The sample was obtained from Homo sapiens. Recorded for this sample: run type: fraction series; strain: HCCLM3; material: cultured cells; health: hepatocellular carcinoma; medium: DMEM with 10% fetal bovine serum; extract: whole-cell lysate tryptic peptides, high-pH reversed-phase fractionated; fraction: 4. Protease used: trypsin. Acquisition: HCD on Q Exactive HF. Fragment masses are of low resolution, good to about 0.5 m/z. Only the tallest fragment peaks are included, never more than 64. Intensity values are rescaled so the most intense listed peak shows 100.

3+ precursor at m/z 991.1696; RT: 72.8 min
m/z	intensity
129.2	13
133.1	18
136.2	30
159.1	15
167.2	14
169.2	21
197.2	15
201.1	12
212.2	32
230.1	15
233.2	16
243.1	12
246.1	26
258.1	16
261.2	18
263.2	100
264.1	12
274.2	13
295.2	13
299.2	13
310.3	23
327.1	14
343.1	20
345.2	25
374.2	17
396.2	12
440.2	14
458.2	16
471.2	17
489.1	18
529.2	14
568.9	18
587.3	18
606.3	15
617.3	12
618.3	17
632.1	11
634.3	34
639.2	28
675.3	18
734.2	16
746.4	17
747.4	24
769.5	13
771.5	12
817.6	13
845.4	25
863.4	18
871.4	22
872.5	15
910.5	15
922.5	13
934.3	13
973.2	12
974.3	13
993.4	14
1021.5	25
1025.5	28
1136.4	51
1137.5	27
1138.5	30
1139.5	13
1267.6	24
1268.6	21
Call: SHREEPWVDPNSPVLLEDPVLC[Carbamidomethyl]ALAK (90%)
Calculated mass: 2970.4909 Da | Measured neutral mass: 2970.487 Da
Interpreted peaks: imm W = 159.1; y2-17 = 201.1; b9^2+ = 568.9; b10^2+ = 617.3; b5 = 639.2; y6 = 675.3; y14^2+ = 769.5; b15-18^2+ = 863.4; y8 = 871.4; b7 = 922.5; b17^2+ or a8 = 993.4; b8 = 1021.5; y19^2+ = 1025.5; b9 = 1136.4; b9 M+1 = 1137.5